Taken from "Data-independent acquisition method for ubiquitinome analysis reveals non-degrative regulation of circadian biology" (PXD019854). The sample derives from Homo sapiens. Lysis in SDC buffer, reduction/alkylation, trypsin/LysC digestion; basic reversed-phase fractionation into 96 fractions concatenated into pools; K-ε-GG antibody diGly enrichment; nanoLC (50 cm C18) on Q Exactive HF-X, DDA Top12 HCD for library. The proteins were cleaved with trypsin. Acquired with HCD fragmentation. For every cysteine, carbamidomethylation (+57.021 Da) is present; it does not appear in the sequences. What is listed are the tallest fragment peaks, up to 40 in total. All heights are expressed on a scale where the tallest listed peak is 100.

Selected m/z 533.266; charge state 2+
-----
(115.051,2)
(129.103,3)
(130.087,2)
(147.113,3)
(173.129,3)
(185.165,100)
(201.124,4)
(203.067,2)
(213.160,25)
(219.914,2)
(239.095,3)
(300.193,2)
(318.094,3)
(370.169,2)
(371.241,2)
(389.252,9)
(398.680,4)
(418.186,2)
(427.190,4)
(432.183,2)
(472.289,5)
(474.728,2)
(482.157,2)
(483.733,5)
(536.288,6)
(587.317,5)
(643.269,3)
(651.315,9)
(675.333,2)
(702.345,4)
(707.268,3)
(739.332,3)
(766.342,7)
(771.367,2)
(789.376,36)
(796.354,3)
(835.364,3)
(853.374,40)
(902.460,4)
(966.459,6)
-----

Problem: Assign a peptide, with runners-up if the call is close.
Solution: VLSDDM(ox)K(gg)K
Estimated confidence: 0.99

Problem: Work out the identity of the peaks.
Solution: y1-H2O = 129.103, y1-NH3 = 130.087, y1 = 147.113, int LS-CO = 173.129, a2 = 185.165, int LS = 201.124, int SD = 203.067, b2 = 213.160, b3 = 300.193, int SDD = 318.094, y2-H2O = 371.241, y2 = 389.252, y6-H2O(2+) = 418.186, y6(2+) = 427.190, y3-CH4SO = 472.289, y7-H2O(2+) = 474.728, y7(2+) = 483.733, y3 = 536.288, y4-CH4SO = 587.317, y4 = 651.315, y5-CH4SO = 702.345, y5 = 766.342, y6-CH4SO = 789.376, y6-H2O = 835.364, y6 = 853.374, y7-CH4SO = 902.460, y7 = 966.459

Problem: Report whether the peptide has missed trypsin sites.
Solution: No site was missed.